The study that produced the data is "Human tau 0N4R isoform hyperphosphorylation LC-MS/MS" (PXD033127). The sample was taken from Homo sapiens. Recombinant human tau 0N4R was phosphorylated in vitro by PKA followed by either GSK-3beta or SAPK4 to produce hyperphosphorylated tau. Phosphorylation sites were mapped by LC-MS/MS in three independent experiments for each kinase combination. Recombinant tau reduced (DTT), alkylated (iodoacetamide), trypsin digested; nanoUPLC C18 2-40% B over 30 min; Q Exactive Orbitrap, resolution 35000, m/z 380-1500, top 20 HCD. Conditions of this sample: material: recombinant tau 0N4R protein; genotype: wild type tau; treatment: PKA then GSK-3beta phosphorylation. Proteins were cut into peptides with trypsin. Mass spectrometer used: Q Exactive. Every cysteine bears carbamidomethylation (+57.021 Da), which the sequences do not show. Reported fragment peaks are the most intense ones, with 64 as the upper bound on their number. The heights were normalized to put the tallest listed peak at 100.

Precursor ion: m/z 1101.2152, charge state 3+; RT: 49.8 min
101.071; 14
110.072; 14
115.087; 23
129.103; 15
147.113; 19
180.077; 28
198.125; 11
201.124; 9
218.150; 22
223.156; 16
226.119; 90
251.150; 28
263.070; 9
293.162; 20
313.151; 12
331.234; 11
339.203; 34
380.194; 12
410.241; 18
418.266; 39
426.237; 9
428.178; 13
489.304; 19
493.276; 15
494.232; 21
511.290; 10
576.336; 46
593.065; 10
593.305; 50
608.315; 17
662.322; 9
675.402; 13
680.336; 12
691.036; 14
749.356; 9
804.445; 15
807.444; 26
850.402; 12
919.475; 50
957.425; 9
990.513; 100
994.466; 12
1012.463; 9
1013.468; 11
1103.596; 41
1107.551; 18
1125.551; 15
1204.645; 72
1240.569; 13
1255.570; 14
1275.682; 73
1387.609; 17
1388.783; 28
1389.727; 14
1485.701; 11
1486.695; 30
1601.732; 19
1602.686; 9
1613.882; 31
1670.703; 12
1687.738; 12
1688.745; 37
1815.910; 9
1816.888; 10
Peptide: (+42.01)-HLSNVSSTGSIDM(+15.99)VDSPQLATLADEVSASLAK
Reliability: low
Precursor neutral mass: 3300.624 Da
Peak assignments: 101.071 (immonium Q); 110.072 (immonium H); 129.103 (y(1)-H2O); 147.113 (y(1)); 180.077 (b(1)); 198.125 (internal-PQ-CO); 201.124 (y(2)-NH3); 218.150 (y(2)); 226.119 (internal-PQ); 263.070 (internal-DM(+15.99)); 293.162 (b(2)); 313.151 (internal-SPQ); 331.234 (y(3)); 339.203 (internal-PQL); 380.194 (b(3)); 410.241 (internal-PQLA); 418.266 (y(4)); 426.237 (internal-SPQL); 428.178 (internal-DSPQ); 489.304 (y(5)); 494.232 (b(4)); 511.290 (internal-PQLAT); 576.336 (y(6)); 593.305 (b(5)); 662.322 (b(6)-H2O); 675.402 (y(7)); 680.336 (b(6)); 749.356 (b(7)-H2O); 804.445 (y(8)); 807.444 (y(16)++); 850.402 (b(8)-H2O); 919.475 (y(9)); 957.425 (b(18)++); 990.513 (y(10)); 994.466 (b(10)-H2O); 1012.463 (b(10)); 1013.468 (b(10) isotope); 1103.596 (y(11)); 1107.551 (b(11)-H2O); 1125.551 (b(11)); 1204.645 (y(12)); 1240.569 (b(12)); 1275.682 (y(13)); 1387.609 (b(13)); 1388.783 (y(14)); 1486.695 (b(14)); 1601.732 (b(15)); 1613.882 (y(16)); 1688.745 (b(16))